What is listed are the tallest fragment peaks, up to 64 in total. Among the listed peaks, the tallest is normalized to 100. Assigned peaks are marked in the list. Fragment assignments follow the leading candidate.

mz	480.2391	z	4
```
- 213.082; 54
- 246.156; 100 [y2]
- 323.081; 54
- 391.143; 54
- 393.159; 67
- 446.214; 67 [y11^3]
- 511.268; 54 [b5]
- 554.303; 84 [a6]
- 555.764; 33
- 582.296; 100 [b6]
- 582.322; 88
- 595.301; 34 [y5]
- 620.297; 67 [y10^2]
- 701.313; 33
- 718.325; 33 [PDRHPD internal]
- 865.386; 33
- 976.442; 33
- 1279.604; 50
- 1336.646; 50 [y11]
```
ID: GERPAAPEFPDRHPDAR [90%]
PTMs: none | Theoretical neutral mass: 1916.9242 Da | Explained intensity: 54% | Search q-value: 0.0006 | Neutral mass: 1916.927 Da

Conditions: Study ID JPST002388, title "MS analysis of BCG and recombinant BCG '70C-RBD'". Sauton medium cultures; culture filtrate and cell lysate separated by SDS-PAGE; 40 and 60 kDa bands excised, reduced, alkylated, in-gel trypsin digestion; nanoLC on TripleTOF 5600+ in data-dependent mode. Sample conditions: organism: Mycobacterium bovis BCG; medium: Sauton medium; extract: SDS-PAGE gel band, in-gel trypsin digest. Cleavage enzyme: trypsin. The experiment used TripleTOF 5600 as its mass spectrometer.